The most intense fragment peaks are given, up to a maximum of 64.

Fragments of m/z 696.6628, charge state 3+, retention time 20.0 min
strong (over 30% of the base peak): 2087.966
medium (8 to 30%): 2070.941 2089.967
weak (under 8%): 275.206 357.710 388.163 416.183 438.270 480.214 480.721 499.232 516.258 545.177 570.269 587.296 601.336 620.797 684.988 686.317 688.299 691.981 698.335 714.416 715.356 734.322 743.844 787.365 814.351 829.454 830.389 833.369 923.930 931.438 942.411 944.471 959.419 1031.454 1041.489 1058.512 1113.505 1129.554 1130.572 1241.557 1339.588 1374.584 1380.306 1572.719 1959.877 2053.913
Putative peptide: KNC[Carbamidomethyl]LAQDEANDDLYYKK 99%
Modified residues: carbamidomethylation on C3; Formula: C89H138N24O32S; Theoretical neutral mass: 2086.9630 Da; Error: +1.7 ppm; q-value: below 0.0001; Observed mass: 2086.967 Da; Order not shown by the fragments: N2-L4
Ion assignments:
275.206: y2
357.710: y5++
388.163: int NC[Carbamidomethyl]L
438.270: y3
480.214: b8++
499.232: b4-NH3
516.258: b4
570.269: b5-NH3
587.296: b5
601.336: y4
620.797: y10-H2O++
698.335: b6-NH3
714.416: y5
715.356: b6
829.454: y6
830.389: b7
942.411: b8-NH3
944.471: y7
959.419: b8
1041.489: y8-NH3
1058.512: y8
1129.554: y9
1241.557: y10-NH3
1572.719: y13
1959.877: y16
2087.966: precursor

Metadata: Taxonomy: Flavobacterium johnsoniae. Digestion protease: trypsin. Which instrument? timsTOF Pro.